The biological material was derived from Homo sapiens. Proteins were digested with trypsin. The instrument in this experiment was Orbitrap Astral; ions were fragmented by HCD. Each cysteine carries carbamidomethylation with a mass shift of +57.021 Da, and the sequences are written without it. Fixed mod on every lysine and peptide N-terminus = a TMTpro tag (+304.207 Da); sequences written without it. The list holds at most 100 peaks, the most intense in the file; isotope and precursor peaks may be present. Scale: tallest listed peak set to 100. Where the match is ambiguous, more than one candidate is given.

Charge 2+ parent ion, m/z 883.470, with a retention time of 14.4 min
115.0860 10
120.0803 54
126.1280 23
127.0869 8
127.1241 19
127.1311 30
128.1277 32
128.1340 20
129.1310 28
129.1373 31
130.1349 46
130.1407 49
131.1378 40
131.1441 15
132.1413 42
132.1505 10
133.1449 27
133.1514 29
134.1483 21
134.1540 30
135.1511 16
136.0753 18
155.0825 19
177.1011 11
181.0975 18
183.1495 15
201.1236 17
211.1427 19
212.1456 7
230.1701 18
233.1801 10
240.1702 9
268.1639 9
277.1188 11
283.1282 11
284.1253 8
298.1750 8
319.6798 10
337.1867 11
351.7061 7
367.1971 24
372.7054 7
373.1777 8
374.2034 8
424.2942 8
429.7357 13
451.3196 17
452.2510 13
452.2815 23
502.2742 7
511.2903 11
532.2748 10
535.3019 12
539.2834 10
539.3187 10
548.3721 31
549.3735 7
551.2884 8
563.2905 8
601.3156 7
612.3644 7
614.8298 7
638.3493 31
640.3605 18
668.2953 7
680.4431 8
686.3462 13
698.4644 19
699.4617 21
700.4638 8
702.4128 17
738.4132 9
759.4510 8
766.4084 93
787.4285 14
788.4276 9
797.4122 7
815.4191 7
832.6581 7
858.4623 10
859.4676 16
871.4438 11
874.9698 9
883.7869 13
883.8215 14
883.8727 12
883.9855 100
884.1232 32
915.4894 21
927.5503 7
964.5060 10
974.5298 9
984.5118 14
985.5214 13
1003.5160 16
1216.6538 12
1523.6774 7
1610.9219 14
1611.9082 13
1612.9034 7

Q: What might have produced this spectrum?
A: FSTFAGSITGPLYT 99%

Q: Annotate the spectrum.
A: {"283.1282": "y2", "452.2815": "b1", "539.3187": "b2", "640.3605": "b3", "787.4285": "b4", "858.4623": "b5", "915.4894": "b6", "1216.6538": "b9", "532.2748": "y5-18", "984.5118": "b7-18", "612.3644": "a3", "268.1639": "internal GPL", "374.2034": "internal PLY", "120.0803": "F immonium", "136.0753": "Y immonium", "126.1280": "reporter", "127.1241": "reporter", "127.1311": "reporter", "128.1277": "reporter", "128.1340": "reporter", "129.1310": "reporter", "129.1373": "reporter", "130.1349": "reporter", "130.1407": "reporter", "131.1378": "reporter", "131.1441": "reporter", "132.1413": "reporter", "132.1505": "reporter", "133.1449": "reporter", "133.1514": "reporter", "134.1483": "reporter", "134.1540": "reporter", "135.1511": "reporter", "788.4276": "b4 isotope", "985.5214": "b7-18 isotope"}

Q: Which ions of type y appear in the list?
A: y2.